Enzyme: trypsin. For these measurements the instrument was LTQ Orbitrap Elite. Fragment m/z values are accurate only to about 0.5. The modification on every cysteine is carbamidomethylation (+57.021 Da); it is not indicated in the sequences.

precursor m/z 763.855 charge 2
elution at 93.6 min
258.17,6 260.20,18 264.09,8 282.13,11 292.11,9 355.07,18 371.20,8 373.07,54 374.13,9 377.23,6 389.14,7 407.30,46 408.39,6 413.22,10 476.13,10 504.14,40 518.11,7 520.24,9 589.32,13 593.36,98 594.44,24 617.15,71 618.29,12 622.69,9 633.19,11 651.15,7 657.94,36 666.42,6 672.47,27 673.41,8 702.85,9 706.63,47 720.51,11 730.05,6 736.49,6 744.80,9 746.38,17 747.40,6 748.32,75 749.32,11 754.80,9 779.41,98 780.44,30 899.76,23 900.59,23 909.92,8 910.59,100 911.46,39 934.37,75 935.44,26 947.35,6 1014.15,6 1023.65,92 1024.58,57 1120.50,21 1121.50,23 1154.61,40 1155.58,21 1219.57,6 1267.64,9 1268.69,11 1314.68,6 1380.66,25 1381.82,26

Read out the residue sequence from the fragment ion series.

Neutral precursor mass: 1525.695 Da, from m/z 763.855 at charge 2+.

y series from the C-terminal end, starting value H2O + H+ (19.018):
y2 260.20: +241.18 = a gap (could be K/Q + L/I, in either order)
y3 407.30: +147.10 = F
y4 593.36: +186.06 = W
y5 779.41: +186.05 = W
y6 910.59: +131.18 = M
y7 1023.65: +113.06 = L/I
y8 1154.61: +130.96 = M
y9 1314.68: +160.07 = C(+57.02)
Gap from the last y ion to MH+: 212.02 = a gap (could be D + P, or L/I + V, in either order)

b series (read from the N-terminus; start 1.007, a proton):
b(n) 373.07: +372.06 = a mass that would fit W + W
b(n) 504.14: +131.07 = M
b(n) 617.15: +113.01 = L/I
b(n) 748.32: +131.17 = M
b(n) 934.37: +186.05 = W
b(n) 1120.50: +186.13 = W
b(n) 1267.64: +147.14 = F
b(n) 1380.66: +113.02 = L/I
What is left from the last b ion to MH+ less water: 128.03 = K/Q

Together the steps give [212.02 Da]CMLMWWFL(K/Q), with each open stretch written as its mass. L stands for leucine or isoleucine, which have the same mass.

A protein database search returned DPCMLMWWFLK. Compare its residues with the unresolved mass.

212.02 Da is DP, whose residues add up to 212.080.
Whole peptide: calculated 1525.692 Da, measured 1525.695.

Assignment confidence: 99%
Ions assigned: y2 260.20; b3-H2O 355.07; b3 373.07; b3 13C 374.13; y3-H2O 389.14; y3 407.30; y3 13C 408.39; a4 476.13; b4 504.14; y4 593.36; y4 13C 594.44; b5 617.15; b5 13C 618.29; y9^2+ 657.94; y10^2+ 706.63; b6 748.32; b6 13C 749.32; p-H2O^2+ 754.80; y5 779.41; y5 13C 780.44; y6 910.59; y6 13C 911.46; b7 934.37; b7 13C 935.44; y7 1023.65; y7 13C 1024.58; b8 1120.50; y8 1154.61; y8 13C 1155.58; b9 1267.64; y9 1314.68; b10 1380.66; b10 13C 1381.82